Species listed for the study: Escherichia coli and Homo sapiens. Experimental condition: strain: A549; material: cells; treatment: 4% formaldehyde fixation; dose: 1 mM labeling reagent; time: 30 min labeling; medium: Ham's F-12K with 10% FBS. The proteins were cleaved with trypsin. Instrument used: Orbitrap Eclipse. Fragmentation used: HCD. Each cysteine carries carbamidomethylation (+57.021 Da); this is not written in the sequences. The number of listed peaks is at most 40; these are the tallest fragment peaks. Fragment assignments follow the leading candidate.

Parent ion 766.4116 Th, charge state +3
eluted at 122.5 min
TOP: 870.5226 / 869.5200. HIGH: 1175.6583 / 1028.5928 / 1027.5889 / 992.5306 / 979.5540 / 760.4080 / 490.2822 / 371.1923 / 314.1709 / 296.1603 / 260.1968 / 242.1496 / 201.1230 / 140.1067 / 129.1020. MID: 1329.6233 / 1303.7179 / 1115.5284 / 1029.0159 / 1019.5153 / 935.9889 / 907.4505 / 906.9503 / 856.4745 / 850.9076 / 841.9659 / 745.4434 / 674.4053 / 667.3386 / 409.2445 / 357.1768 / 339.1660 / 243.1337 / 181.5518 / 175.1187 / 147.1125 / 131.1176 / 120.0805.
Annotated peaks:
y_1 147.1125
y_2 260.1968
y_6 674.4053
y_7 745.4434
y_9 979.5540
y_9++ 490.2822
y_16++ 935.9889
y_17++ 992.5306
b_2 314.1709
b_17++ 1019.5153
y_1-H2O 129.1020
b_2-H2O 296.1603
b_3-H2O 409.2445
parent-H2O+++ 760.4080
imm F 120.0805
Best match: EK(prop)LCFLDKVEPHATIAEIK (prob. 40%)
Measured neutral mass: 2296.213 Da